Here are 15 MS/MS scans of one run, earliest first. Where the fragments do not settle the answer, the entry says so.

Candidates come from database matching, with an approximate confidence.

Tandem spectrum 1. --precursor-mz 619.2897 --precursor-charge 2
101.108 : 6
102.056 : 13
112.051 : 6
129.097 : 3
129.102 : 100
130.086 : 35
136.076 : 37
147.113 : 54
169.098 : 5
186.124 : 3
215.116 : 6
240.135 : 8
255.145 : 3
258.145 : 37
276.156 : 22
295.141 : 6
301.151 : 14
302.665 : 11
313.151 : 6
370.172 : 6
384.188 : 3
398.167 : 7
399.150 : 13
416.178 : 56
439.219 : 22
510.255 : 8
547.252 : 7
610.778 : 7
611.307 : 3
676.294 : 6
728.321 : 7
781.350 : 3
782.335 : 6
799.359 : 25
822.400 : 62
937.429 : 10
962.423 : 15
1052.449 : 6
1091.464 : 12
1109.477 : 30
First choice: KGDDPNTAYEK
ID confidence: 99%
Other possibilities: -
Matched peaks: a1 at 101.11 | Imm-E at 102.06 | y1-H2O at 129.10 | y1-NH3 at 130.09 | Imm-Y at 136.08 | y1 at 147.11 | b2-NH3 at 169.10 | b2 at 186.12 | y2-H2O at 258.15 | y2 at 276.16 | PNT-H2O internal at 295.14 | b3 at 301.15 | PNT internal at 313.15 | PNTA internal at 384.19 | b4-H2O at 398.17 | b4-NH3 at 399.15 | b4 at 416.18 | y3 at 439.22 | y4 at 510.26 | PNTAY internal at 547.25 | prec-NH3++ at 610.78 | y5 at 611.31 | PNTAYE internal at 676.29 | b7 at 728.32 | b8-H2O at 781.35 | b8-NH3 at 782.34 | b8 at 799.36 | y7 at 822.40 | y8 at 937.43 | b9 at 962.42 | y9 at 1052.45 | b10 at 1091.46 | y10 at 1109.48

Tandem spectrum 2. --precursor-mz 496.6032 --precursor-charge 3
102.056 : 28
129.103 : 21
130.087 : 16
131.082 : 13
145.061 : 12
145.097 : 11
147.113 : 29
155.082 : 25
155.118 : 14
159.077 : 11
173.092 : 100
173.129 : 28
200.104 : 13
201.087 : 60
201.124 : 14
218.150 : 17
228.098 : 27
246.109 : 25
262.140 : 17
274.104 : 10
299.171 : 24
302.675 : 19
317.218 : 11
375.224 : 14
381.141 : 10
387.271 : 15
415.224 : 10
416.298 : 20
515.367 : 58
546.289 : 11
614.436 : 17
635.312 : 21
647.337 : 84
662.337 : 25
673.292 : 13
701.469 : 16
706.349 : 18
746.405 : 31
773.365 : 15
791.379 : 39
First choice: TRDENGNSVVLRK
ID confidence: 99%
Other possibilities: -
Matched peaks: Imm-E at 102.06 | y1-H2O at 129.10 | y1-NH3 at 130.09 | y1 at 147.11 | y3 at 416.30 | y4 at 515.37 | y5 at 614.44 | b12-H2O++ at 662.34 | b6 at 673.29 | y6 at 701.47
Probably mixed in: SGTVTNDVAK [z=2] - b2 at 145.06 | y2 at 218.15 | b3 at 246.11 | y3 at 317.22 | y5 at 546.29 | y6 at 647.34 | y7 at 746.41

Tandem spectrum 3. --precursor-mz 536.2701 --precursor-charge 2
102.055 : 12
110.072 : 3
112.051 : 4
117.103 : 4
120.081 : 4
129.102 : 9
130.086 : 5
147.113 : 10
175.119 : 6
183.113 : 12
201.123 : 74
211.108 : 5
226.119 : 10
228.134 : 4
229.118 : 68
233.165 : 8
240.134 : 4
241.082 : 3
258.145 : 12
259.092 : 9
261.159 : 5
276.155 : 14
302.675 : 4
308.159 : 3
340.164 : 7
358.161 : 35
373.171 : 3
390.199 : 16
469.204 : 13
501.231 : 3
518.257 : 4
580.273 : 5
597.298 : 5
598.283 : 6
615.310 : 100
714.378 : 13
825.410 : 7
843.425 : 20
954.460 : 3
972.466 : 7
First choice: VEEVPQNEK
ID confidence: 99%
Other possibilities: -
Matched peaks: Imm-E at 102.06 | y1-H2O at 129.10 | y1-NH3 at 130.09 | y1 at 147.11 | a2 at 201.12 | b2-H2O at 211.11 | PQ internal at 226.12 | b2 at 229.12 | EE-H2O internal at 241.08 | y2-H2O at 258.15 | EE internal at 259.09 | y2 at 276.16 | y5++ at 308.16 | PQN internal at 340.16 | b3 at 358.16 | y3-NH3 at 373.17 | y3 at 390.20 | PQNE internal at 469.20 | y4-NH3 at 501.23 | y4 at 518.26 | y5-H2O at 597.30 | y5-NH3 at 598.28 | y5 at 615.31 | y6 at 714.38 | y7-H2O at 825.41 | y7 at 843.43 | y8-H2O at 954.46 | y8 at 972.47

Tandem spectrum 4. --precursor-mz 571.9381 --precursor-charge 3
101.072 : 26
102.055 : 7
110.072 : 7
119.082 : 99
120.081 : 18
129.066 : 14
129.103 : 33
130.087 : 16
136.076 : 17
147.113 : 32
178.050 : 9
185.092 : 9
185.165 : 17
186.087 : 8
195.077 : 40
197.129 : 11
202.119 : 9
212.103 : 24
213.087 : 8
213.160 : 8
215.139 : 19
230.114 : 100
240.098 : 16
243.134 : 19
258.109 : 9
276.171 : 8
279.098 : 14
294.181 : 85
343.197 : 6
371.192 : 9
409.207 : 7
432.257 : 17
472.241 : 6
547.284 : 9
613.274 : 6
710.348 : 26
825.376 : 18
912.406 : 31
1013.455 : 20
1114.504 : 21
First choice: TQIEQTTSDYDREK
ID confidence: 99%
Other possibilities: -
Matched peaks: Imm-Q at 101.07 | Imm-E at 102.06 | y1-H2O at 129.10 | y1-NH3 at 130.09 | Imm-Y at 136.08 | y1 at 147.11 | a2 at 202.12 | b2-H2O at 212.10 | b2-NH3 at 213.09 | IE-CO internal at 215.14 | b2 at 230.11 | EQ-H2O internal at 240.10 | IE internal at 243.13 | EQ internal at 258.11 | DY internal at 279.10 | b3 at 343.20 | QIE internal at 371.19 | y3 at 432.26 | b4 at 472.24 | y4 at 547.28 | y10-NH3++ at 613.27 | y5 at 710.35 | y6 at 825.38 | y7 at 912.41 | y8 at 1013.46 | y9 at 1114.50

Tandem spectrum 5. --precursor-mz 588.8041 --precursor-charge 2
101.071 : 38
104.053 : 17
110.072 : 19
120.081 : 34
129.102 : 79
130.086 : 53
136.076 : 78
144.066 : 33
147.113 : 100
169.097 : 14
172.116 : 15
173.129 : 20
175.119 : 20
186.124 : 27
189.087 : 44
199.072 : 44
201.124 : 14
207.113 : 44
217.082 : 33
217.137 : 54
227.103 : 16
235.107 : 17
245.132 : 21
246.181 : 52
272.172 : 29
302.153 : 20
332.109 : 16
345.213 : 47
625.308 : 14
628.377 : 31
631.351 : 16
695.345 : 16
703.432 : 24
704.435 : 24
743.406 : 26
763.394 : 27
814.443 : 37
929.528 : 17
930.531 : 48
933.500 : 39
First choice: AYQADGSLVPR
ID confidence: 90%
Other possibilities: -
Matched peaks: Imm-Q at 101.07 | Imm-Y at 136.08 | y1 at 175.12 | a2 at 207.11 | b2 at 235.11 | y2 at 272.17 | y6 at 628.38 | y7 at 743.41 | y8 at 814.44

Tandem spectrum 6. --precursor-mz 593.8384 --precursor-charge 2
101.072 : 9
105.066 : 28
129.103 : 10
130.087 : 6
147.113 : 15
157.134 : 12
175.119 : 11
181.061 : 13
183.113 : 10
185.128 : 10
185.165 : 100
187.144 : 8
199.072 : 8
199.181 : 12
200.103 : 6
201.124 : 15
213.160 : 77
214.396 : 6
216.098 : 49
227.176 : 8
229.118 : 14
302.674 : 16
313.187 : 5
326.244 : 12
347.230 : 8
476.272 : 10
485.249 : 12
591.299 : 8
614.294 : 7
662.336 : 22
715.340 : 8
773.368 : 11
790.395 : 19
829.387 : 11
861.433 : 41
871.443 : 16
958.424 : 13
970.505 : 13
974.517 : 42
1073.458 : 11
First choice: VLLAQADETVK
ID confidence: 99%
Other possibilities: -
Matched peaks: Imm-Q at 101.07 | y1-H2O at 129.10 | y1-NH3 at 130.09 | y1 at 147.11 | LA-CO internal at 157.13 | TV-H2O internal at 183.11 | LA internal at 185.13 | a2 at 185.17 | LL-CO internal at 199.18 | AQ internal at 200.10 | TV internal at 201.12 | b2 at 213.16 | LL internal at 227.18 | LAQ internal at 313.19 | b3 at 326.24 | y3 at 347.23 | y4 at 476.27 | y5 at 591.30 | y6 at 662.34 | y7-NH3 at 773.37 | y7 at 790.40 | y8 at 861.43 | y9 at 974.52

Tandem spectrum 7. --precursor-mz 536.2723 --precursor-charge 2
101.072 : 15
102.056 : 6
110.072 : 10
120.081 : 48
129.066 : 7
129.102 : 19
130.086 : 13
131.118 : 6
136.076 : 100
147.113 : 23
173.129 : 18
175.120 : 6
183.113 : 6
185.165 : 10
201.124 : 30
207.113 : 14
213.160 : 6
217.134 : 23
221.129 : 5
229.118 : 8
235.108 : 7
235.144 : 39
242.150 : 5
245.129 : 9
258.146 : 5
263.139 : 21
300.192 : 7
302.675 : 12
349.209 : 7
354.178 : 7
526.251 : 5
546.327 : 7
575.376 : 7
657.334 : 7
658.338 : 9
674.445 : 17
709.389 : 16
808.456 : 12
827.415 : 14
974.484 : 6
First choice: not identified

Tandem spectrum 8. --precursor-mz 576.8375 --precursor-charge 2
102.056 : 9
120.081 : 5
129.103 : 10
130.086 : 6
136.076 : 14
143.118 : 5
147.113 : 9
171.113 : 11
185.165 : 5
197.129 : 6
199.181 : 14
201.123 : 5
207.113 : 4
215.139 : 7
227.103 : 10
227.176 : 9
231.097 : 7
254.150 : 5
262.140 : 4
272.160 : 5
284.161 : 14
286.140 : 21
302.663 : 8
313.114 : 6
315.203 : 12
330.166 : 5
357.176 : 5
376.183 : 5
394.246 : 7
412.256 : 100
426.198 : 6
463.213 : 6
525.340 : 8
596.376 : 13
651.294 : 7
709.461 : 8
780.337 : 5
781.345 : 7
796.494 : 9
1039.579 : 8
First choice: no peptide assigned

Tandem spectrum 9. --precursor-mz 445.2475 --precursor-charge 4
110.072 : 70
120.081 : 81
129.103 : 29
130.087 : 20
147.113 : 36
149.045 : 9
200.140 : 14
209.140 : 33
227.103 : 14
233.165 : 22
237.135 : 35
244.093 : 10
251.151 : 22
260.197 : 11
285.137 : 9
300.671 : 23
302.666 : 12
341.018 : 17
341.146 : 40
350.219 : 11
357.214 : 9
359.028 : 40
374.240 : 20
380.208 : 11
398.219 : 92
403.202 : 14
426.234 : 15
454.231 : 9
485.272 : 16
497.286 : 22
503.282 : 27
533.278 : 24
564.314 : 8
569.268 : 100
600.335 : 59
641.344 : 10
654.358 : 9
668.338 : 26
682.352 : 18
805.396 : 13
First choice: FLHVPAREDIPENIK
ID confidence: 99%
Other possibilities: -
Matched peaks: Imm-H at 110.07 | Imm-F at 120.08 | y1-H2O at 129.10 | y1-NH3 at 130.09 | y1 at 147.11 | HV-CO internal at 209.14 | PE internal at 227.10 | a2 at 233.17 | HV internal at 237.14 | EN internal at 244.09 | LH internal at 251.15 | y2 at 260.20 | y5++ at 300.67 | PEN internal at 341.15 | LHV internal at 350.22 | y6++ at 357.21 | y3 at 374.24 | b3-H2O at 380.21 | b3 at 398.22 | IPEN internal at 454.23 | y4-H2O at 485.27 | b4 at 497.29 | y4 at 503.28 | b9++ at 533.28 | PARED internal at 569.27 | y5 at 600.34 | y11++ at 641.34 | PAREDI internal at 682.35

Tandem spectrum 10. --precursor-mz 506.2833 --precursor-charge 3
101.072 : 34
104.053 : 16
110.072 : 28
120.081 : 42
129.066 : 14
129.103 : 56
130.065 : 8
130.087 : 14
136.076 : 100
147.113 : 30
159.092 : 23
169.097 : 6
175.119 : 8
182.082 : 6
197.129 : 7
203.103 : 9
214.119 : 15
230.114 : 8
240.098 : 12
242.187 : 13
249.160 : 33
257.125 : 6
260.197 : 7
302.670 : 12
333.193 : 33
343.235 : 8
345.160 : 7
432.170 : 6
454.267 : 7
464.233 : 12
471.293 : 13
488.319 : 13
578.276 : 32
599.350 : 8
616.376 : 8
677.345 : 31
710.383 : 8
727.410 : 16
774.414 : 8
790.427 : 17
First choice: KLTQQQLVNMWK
ID confidence: 99%
Other possibilities: -
Matched peaks: Imm-Q at 101.07 | Imm-M at 104.05 | y1-H2O at 129.10 | y1-NH3 at 130.09 | y1 at 147.11 | Imm-W at 159.09 | b2 at 242.19 | y2 at 333.19 | b3 at 343.24 | VNM internal at 345.16 | NMW internal at 432.17 | b4-NH3 at 454.27 | y3 at 464.23 | b4 at 471.29 | y4 at 578.28 | b5 at 599.35 | y5 at 677.35 | b6-NH3 at 710.38 | b6 at 727.41 | y6 at 790.43

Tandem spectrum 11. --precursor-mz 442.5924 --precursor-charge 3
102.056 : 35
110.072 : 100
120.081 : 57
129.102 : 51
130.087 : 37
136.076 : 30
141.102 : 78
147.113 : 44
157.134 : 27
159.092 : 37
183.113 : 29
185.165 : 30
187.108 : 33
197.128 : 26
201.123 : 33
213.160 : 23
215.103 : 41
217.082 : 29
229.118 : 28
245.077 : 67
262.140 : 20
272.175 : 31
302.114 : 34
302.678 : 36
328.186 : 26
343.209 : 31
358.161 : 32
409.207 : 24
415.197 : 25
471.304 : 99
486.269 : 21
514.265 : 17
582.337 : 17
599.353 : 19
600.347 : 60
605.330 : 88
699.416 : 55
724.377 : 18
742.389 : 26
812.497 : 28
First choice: LWDVLVEPARK
ID confidence: 99%
Other possibilities: -
Matched peaks: Imm-E at 102.06 | y1-H2O at 129.10 | y1-NH3 at 130.09 | y1 at 147.11 | Imm-W at 159.09 | a2 at 272.18 | DVL internal at 328.19 | b3 at 415.20 | y4 at 471.30 | a4 at 486.27 | b4 at 514.27 | y5-H2O at 582.34 | y5 at 600.35 | y6 at 699.42 | y7 at 812.50
Probably mixed in: LDELLHPVFDK [z=3] - b2 at 229.12 | y2 at 262.14 | b3 at 358.16 | y3 at 409.21 | y5 at 605.33 | y6 at 742.39

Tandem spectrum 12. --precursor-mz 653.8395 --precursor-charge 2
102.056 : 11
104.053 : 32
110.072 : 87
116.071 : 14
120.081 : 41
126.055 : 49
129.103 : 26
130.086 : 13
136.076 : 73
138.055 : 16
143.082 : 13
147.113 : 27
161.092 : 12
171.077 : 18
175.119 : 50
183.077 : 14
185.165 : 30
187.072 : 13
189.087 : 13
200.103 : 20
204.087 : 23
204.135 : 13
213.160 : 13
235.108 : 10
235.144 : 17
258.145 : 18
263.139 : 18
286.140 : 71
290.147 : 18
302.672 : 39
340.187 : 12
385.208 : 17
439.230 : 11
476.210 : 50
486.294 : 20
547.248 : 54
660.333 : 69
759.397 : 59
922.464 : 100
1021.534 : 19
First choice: GDIVYVLAGEDR
ID confidence: 99%
Other possibilities: -
Matched peaks: Imm-E at 102.06 | Imm-Y at 136.08 | y1 at 175.12 | IV-CO internal at 185.17 | GE internal at 187.07 | IV internal at 213.16 | VY-CO internal at 235.14 | a3 at 258.15 | VY internal at 263.14 | b3 at 286.14 | y2 at 290.15 | b4 at 385.21 | y4 at 476.21 | y5 at 547.25 | y6 at 660.33 | y7 at 759.40 | y8 at 922.46 | y9 at 1021.53

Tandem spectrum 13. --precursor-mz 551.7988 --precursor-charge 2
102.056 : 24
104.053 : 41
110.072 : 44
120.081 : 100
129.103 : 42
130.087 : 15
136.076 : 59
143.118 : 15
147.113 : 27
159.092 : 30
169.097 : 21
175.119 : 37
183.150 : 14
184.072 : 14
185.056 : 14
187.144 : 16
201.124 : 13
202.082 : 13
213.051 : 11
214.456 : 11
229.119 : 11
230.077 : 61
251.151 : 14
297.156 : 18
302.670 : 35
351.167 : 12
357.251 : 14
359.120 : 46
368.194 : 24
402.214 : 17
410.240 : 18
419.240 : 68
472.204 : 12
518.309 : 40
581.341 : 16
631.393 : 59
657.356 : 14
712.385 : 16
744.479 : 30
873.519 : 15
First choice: EDNLLVPFR
ID confidence: 85%
Other possibilities: -
Matched peaks: a1 at 102.06 | Imm-F at 120.08 | y1 at 175.12 | b3 at 359.12 | y3-NH3 at 402.21 | y3 at 419.24 | b4 at 472.20 | y4 at 518.31 | y5 at 631.39 | y6 at 744.48

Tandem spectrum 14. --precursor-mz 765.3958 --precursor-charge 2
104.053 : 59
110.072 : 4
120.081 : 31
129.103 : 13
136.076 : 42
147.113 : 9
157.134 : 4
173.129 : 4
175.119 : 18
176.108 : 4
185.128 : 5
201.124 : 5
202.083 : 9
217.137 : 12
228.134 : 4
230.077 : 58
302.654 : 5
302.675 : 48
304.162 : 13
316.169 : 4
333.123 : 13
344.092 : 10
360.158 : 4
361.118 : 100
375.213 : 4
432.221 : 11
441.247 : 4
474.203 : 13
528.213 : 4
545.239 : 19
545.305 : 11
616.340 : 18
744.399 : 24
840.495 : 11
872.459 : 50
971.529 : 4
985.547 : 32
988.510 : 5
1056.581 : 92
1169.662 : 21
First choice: NDMIAIQQALQER
ID confidence: 99%
Other possibilities: -
Matched peaks: Imm-M at 104.05 | IA-CO internal at 157.13 | y1 at 175.12 | IA internal at 185.13 | a2 at 202.08 | b2 at 230.08 | y2 at 304.16 | MIA internal at 316.17 | a3 at 333.12 | b3-NH3 at 344.09 | DMI internal at 360.16 | b3 at 361.12 | y3 at 432.22 | AIQQ internal at 441.25 | b4 at 474.20 | b5-NH3 at 528.21 | b5 at 545.24 | y4 at 545.31 | y5 at 616.34 | y6 at 744.40 | y7 at 872.46 | y8 at 985.55 | y9 at 1056.58 | y10 at 1169.66

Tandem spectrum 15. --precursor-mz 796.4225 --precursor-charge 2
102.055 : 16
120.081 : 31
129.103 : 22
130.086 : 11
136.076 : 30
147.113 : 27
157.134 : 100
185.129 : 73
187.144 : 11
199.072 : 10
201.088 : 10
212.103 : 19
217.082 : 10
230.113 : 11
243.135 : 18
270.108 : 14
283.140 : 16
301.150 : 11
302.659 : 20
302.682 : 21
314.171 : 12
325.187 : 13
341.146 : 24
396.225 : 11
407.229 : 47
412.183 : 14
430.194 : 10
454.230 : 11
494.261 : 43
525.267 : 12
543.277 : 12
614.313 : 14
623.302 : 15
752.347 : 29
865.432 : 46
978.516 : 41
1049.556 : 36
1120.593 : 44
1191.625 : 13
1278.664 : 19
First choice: ALESAAAILEESPYK
ID confidence: 90%
Other possibilities: -
Matched peaks: Imm-E at 102.06 | y1-H2O at 129.10 | y1-NH3 at 130.09 | Imm-Y at 136.08 | y1 at 147.11 | a2 at 157.13 | b2 at 185.13 | ES-H2O internal at 199.07 | SAA-H2O internal at 212.10 | ES internal at 217.08 | SAA internal at 230.11 | LE internal at 243.14 | SAAA internal at 301.15 | b3 at 314.17 | y3 at 407.23 | b5-H2O at 454.23 | y4 at 494.26 | b6-H2O at 525.27 | b6 at 543.28 | b7 at 614.31 | y5 at 623.30 | y6 at 752.35 | y7 at 865.43 | y8 at 978.52 | y9 at 1049.56 | y10 at 1120.59 | y11 at 1191.63 | y12 at 1278.66

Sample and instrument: Faecal microbial cells extracted in phosphate/Tween buffer, SDS lysis with bead beating, acetone/methanol precipitation, LysC/trypsin digestion, C18 StageTips; EASY-nLC 1200 with 20 cm C18 column, 113 min gradient, Q Exactive HF top-12 DDA with HCD. Proteolysis was carried out with trypsin. Acquisition: HCD on Q Exactive HF.